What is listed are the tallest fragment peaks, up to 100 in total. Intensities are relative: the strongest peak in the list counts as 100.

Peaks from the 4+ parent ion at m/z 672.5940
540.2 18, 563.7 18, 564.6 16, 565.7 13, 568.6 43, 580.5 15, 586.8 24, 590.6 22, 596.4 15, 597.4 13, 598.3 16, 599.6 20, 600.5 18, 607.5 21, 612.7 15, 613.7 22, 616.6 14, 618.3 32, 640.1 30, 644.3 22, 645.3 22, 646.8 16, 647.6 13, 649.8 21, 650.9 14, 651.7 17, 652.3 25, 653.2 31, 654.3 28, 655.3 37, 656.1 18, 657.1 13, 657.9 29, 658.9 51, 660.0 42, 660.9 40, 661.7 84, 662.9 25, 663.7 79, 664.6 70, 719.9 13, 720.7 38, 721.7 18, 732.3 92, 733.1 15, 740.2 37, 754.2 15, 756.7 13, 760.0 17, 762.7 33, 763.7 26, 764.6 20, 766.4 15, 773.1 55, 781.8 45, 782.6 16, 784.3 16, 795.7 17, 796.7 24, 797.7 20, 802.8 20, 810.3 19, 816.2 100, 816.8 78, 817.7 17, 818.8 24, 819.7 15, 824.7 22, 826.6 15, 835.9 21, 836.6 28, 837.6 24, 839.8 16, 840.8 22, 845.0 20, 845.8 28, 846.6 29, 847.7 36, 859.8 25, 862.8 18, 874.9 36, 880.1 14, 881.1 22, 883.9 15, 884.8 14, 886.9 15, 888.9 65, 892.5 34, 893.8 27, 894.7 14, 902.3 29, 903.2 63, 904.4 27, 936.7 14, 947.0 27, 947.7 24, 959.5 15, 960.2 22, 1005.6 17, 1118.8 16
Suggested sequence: NQEVLDKLDAVLDVGGVYDPEKDR
Match confidence: probable
Alternatives: nothing close
Mods: none
Formula: C116H187N31O42
Calculated monoisotopic mass: 2686.3450 Da
Error: +0.7 ppm
Matched intensity: 9%
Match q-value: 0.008
Fragment matches: 732.3 = y13^2; 816.8 = y15^2; 781.8 = y14^2; 644.3 = y5

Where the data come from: The biological source of the sample is Selaginella moellendorffii. Sample details: run type: fraction series; material: green tissue; extract: native protein extract, size exclusion chromatography; fraction: SEC fraction 26. Enzymatic digestion was performed using trypsin. Which instrument? Orbitrap Fusion Lumos. The fragment scans are low resolution (about ±0.5 m/z).